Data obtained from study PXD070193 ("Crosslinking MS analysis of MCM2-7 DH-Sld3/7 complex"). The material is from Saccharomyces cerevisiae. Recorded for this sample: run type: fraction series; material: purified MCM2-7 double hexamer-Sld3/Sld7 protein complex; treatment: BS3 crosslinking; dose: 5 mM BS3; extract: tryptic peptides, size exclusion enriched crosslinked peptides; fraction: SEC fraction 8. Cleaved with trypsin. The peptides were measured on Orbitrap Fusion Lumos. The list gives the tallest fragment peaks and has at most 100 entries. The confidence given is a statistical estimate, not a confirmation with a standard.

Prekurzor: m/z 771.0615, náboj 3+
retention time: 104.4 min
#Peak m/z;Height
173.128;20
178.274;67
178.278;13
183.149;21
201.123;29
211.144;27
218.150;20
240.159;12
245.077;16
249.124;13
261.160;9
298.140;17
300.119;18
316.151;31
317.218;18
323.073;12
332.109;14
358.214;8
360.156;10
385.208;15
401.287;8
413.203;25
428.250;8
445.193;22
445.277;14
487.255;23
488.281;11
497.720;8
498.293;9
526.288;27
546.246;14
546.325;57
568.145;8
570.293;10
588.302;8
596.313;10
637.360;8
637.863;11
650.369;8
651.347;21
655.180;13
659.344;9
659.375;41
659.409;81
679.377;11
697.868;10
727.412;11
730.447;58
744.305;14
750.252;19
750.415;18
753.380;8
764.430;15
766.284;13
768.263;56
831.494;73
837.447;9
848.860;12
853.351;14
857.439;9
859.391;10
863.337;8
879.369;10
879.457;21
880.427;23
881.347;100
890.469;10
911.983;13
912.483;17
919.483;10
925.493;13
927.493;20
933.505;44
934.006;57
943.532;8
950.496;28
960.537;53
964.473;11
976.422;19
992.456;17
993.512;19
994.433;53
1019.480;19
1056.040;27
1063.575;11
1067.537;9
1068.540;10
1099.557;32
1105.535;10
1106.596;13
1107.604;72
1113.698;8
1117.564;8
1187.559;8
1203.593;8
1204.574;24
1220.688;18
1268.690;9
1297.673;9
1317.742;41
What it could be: {"LSDEPSDIIPLFETAITQVAK with an aluminium ion in place of three protons (+23.958 Da) (unlocalised)": "highly likely, 90%"}
Protein match: Minichromosome maintenance protein 5 (MCM5, P29496) | Location: 79-99 | Protein's organism: Saccharomyces cerevisiae | Measured neutral mass: 2310.163 Da
Annotated peaks:
173.128 → a2
183.149 → internal IP-CO
201.123 → b2
211.144 → internal IP
218.150 → y2
245.077 → internal DE
261.160 → internal LF
298.140 → b3-H2O
316.151 → b3
317.218 → y3
332.109 → internal SDE
358.214 → internal PLF
428.250 → y4-NH3
445.193 → b4
445.277 → y4
487.255 → internal PLFE
546.325 → y5
588.302 → internal PLFET
650.369 → y12-H2O^2+
659.344 → internal PLFETA
659.375 → y12^2+
659.409 → y6
730.447 → y7
750.252 → b7-H2O
768.263 → b7
831.494 → y8
853.351 → a8
863.337 → b8-H2O
881.347 → b8
960.537 → y9
976.422 → b9-H2O
994.433 → b9
1107.604 → y10
1204.574 → b11
1220.688 → y11
1317.742 → y12